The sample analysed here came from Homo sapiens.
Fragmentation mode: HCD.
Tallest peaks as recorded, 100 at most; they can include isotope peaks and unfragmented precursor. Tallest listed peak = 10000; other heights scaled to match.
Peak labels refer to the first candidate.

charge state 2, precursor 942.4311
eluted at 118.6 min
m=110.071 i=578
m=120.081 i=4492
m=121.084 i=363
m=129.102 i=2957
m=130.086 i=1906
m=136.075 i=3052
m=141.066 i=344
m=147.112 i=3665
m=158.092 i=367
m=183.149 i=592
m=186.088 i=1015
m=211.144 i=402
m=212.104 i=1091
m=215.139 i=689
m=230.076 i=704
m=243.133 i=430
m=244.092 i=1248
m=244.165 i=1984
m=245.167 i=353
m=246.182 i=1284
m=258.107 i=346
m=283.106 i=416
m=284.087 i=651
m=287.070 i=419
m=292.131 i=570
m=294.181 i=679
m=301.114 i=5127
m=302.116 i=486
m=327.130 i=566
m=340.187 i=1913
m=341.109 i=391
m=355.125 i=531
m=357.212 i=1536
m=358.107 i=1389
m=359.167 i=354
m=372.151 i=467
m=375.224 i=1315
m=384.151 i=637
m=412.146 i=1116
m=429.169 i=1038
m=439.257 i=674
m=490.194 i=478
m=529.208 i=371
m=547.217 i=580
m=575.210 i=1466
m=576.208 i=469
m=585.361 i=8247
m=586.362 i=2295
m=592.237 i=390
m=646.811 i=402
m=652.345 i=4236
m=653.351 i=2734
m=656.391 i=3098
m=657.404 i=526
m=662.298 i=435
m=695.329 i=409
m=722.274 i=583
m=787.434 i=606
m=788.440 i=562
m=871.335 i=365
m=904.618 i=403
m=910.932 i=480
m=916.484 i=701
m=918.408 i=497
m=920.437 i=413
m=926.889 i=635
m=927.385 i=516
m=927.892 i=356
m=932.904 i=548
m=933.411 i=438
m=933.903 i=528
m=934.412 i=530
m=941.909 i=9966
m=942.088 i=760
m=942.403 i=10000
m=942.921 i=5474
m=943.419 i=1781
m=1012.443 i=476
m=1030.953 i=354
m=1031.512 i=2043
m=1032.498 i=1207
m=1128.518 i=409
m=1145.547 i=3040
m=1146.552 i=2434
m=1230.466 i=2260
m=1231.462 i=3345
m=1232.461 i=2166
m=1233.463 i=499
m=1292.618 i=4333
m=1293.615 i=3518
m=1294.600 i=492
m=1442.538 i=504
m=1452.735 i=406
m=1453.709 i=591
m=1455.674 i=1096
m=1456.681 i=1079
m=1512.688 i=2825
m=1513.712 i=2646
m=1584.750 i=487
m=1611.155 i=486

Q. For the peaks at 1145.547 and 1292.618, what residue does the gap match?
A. Peak-to-peak difference 147.071; matches phenylalanine (F), residue mass 147.068.

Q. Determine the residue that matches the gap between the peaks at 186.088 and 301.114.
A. The difference is 115.026, which corresponds to aspartate (D), residue mass 115.027.

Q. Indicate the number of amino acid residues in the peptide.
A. Number of residues: 17.

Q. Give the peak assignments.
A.
ion	m/z
y1 +K	147.112
y2 +V	246.182
y3 +E	375.224
y5 +PI	585.361
y6 +A	656.391
y7 +M	787.434
y8 +E	916.484
y9 +D	1031.512
y10 +N	1145.547
y11 +F	1292.618
y11++	646.811
y12 +Y	1455.674
y13 +G	1512.688
b2 +AN	186.088
b3 +D	301.114
b4 +A	372.151
b5 +G	429.169
b6 +Y	592.237
y1-H2O	129.102
y1-NH3	130.086
y3-H2O	357.212
y10-NH3	1128.518
b3-H2O	283.106
b3-NH3	284.087
b4-NH3	355.125
b5-NH3	412.146
b6-NH3	575.210
b7-NH3	722.274
a2	158.092
int. PI-CO	183.149
int. PI	211.144
int. IE-CO	215.139
int. ND	230.076
int. IE	243.133
int. DAG	244.092
int. AGY	292.131
int. PIE	340.187
int. PIEV	439.257
imm(F)	120.081
imm(Y)	136.075
imm(F) isotope	121.084
b3 isotope	302.116
b6-NH3 isotope	576.208
y5 isotope	586.362
y7 isotope	788.440
y10 isotope	1146.552
y11 isotope	1293.615
y12 isotope	1456.681

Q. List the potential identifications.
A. ANDAGYFNDEMAPIEVK, 0.98

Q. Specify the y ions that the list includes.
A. y1, y2, y3, y5, y6, y7, y8, y9, y10, y11, y12 and y13.

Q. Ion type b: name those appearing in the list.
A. b2, b3, b4, b5 and b6.

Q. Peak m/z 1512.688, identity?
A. Ion: y13. m/z: 1512.688. Corresponds to the last 13 residues (GYFNDEMAPIEVK), charge 1+.